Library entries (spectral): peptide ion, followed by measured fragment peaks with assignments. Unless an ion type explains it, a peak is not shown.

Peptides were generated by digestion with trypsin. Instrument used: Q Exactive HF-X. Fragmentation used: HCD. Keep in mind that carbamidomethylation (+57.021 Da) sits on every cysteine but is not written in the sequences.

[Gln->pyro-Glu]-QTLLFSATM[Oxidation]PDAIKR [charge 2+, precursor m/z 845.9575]
120.083[15] = F immonium
175.121[24] = y1
199.183[8] = internal LL-CO
227.179[10] = internal LL
235.112[6] = internal FS
303.218[10] = y2
308.164[17] = b3-H2O
326.175[29] = b3
411.266[51] = a4
439.261[100] = b4
487.340[21] = y4
553.296[15] = y10++
586.333[35] = b5
594.832[8] = y11-CH4SO++
626.829[25] = y11++
655.356[11] = b6-H2O
673.368[10] = b6
683.373[10] = y12++
699.424[64] = y6
726.391[11] = b7-H2O
782.468[9] = y7-CH4SO
813.957[50] = precursor-CH4SO++
827.444[9] = b8-H2O
836.952[11] = precursor-H2O++
837.453[13] = precursor-H2O++ iso1
883.510[15] = y8-CH4SO
947.511[35] = y8
954.552[16] = y9-CH4SO
974.472[7] = b9-H2O
1018.547[28] = y9
1041.584[29] = y10-CH4SO
1087.566[7] = y10-H2O
1105.580[71] = y10
1188.656[15] = y11-CH4SO
1252.653[32] = y11
Chance of being right: 0.99

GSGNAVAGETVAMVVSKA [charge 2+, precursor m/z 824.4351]
171.115[8] = internal AV
186.090[7] = internal NA
216.137[20] = internal SK
218.153[9] = y2
243.113[11] = internal GNA
305.186[31] = y3
316.128[10] = b4
369.155[12] = b5-H2O
370.139[34] = b5-NH3
387.167[32] = b5
404.256[30] = y4
458.244[15] = a6
468.226[18] = b6-H2O
469.210[27] = b6-NH3
486.237[22] = b6
503.326[20] = y5
539.265[9] = b7-H2O
540.249[13] = b7-NH3
557.277[11] = b7
634.370[13] = y6
705.405[17] = y7
787.412[7] = y17-NH3++
804.474[7] = y8
905.524[15] = y9
1034.565[9] = y10
1091.591[57] = y11
1162.629[100] = y12
1261.701[34] = y13
1332.732[7] = y14
Chance of being right: 0.99

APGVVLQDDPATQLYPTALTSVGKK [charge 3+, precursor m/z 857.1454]
101.073[10] = Q immonium
129.104[4] = y1-H2O
136.078[25] = Y immonium
147.115[5] = y1
169.100[5] = b2
199.111[5] = internal PT
212.106[17] = internal TQ-H2O
230.117[13] = internal TQ
242.153[7] = internal LQ
252.137[16] = internal PAT-H2O
254.153[5] = internal PGV
270.148[5] = internal PAT
297.196[9] = a4
325.191[12] = b4
398.211[4] = internal PATQ
424.261[9] = b5
501.309[29] = y10++
537.346[9] = b6
619.391[6] = y6
665.405[6] = b7
732.475[5] = y7
803.509[7] = y8
837.982[4] = y16++
895.463[30] = b9
904.560[8] = y9
983.607[4] = y10-H2O
1001.611[100] = y10
1063.555[18] = b11
1146.599[7] = b12-H2O
1164.672[29] = y11
1277.767[8] = y12
1292.666[10] = b13
Chance of being right: 0.98